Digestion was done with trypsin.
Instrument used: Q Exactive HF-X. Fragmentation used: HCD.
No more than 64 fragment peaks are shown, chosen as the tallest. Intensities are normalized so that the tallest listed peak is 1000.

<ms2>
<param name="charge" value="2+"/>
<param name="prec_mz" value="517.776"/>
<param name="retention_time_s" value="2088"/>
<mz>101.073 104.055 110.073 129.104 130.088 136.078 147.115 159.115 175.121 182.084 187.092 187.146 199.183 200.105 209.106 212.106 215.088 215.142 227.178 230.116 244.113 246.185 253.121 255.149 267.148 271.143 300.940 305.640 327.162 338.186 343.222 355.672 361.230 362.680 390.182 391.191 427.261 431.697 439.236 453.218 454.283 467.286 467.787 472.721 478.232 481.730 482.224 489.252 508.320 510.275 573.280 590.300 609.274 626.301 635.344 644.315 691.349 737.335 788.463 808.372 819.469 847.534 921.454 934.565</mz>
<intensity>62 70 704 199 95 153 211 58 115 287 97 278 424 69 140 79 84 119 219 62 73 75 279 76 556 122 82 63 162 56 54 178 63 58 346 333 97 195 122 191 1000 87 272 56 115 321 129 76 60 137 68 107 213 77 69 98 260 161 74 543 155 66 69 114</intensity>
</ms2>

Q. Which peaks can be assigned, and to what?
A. 101.073 imm. Q, 104.055 imm. M, 175.121 y1, 199.183 a2, 227.178 b2, 478.232 y4, 609.274 y5, 737.335 y6, 808.372 y7, 921.454 y8

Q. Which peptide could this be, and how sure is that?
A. LLAQMSSER, probability 0.99

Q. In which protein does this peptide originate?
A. Metaphase chromosome protein 1 (C122C_1008, A0A9Q3SXT5, Leuconostoc gasicomitatum), residues 344 to 352.

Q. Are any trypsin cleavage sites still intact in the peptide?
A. Missed cleavages: none.

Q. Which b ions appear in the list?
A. b2.